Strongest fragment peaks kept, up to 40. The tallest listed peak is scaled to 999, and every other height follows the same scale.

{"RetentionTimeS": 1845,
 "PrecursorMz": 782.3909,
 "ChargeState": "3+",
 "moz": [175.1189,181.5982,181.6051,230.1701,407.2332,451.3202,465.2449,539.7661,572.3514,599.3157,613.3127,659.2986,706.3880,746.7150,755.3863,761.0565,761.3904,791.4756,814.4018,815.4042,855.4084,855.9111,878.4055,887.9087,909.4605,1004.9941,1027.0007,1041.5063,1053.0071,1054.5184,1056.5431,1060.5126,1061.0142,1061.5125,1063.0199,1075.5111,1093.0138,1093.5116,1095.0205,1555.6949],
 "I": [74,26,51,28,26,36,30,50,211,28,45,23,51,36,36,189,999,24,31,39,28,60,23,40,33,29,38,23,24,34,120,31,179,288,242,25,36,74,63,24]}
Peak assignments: y1 = 175.1189, b1 = 465.2449, y5 = 572.3514, b4 = 706.3880, prec-CH4SO³⁺ = 761.0565, y8-NH3 = 814.4018, y17²⁺ = 855.9111, y11 = 1056.5431
Sequence: [TMTpro]-C[Carbamidomethyl]IGAIAM[Oxidation]TEPGAGSDLQGVR with a sodium ion in place of a proton (+21.982 Da); the site is not settled
P(correct): 40%
Measured neutral mass: 2344.151 Da

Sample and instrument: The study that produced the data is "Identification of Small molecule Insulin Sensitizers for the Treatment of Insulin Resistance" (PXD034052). The material is from Mus musculus. The sample: multiplex: pooled TMTpro-16plex channels of mixed experimental conditions. Proteins were proteolysed with trypsin. The fragmentation method was HCD, and the measurements were made on Orbitrap Eclipse.